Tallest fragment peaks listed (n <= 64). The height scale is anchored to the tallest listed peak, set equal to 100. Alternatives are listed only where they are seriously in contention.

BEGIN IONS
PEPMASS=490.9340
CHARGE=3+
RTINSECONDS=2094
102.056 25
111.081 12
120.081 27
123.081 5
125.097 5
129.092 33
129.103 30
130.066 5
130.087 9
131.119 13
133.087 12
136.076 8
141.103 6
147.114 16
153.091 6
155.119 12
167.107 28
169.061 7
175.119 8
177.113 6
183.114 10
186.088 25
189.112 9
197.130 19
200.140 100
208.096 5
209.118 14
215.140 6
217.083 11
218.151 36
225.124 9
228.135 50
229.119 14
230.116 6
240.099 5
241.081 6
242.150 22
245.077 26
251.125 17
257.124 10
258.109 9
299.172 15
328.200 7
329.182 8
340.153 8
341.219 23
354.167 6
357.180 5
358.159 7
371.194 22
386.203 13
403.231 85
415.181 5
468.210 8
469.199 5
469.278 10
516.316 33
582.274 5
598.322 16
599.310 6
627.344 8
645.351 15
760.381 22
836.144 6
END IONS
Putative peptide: NILQELDEIGQAK
Confidence: 0.99
Mods: none | Share of listed intensity explained: 66% | Bonds covered: 9 of 12 | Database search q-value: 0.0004 | Protein match: Putative TonB-dependent receptor (NITMOv2_0554, A0A0K2G7T3) | Residues: 76-88 | Species: Nitrospira moscoviensis | Neutral mass: 1469.780 Da | Order not fixed by the main ion series: N1-I2, D7-E8, G10-Q11
Assigned peaks:
200.140 → a2
403.231 → y4
228.135 → b2
218.151 → y2
516.316 → y5
129.103 → y1-H2O
245.077 → int DE
186.088 → int GQ
102.056 → E immonium
341.219 → b3
242.150 → int LQ
371.194 → int LQE
760.381 → y7
147.114 → y1
598.322 → b5
299.172 → int IGQ
229.119 → int LD
386.203 → y4-NH3
217.083 → int DE-CO
257.124 → int GQA
469.278 → b4
130.087 → y1-NH3
258.109 → int QE
329.182 → y3-NH3
627.344 → y6-H2O
340.153 → int ELD-H2O
328.200 → y3-H2O
358.159 → int ELD
230.116 → int QE-CO
415.181 → int DEIG
240.099 → int QE-H2O

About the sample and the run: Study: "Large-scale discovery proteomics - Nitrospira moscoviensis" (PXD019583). Origin (species): Nitrospira moscoviensis. Experimental condition: strain: M-1; genome: NZ_CP011801.1; material: cells; medium: NOB mineral salts medium with nitrite; setting: membrane bioreactor, steady state; extract: membrane protein fraction (DDM solubilised). Digested with trypsin. Acquisition instrument: Q Exactive.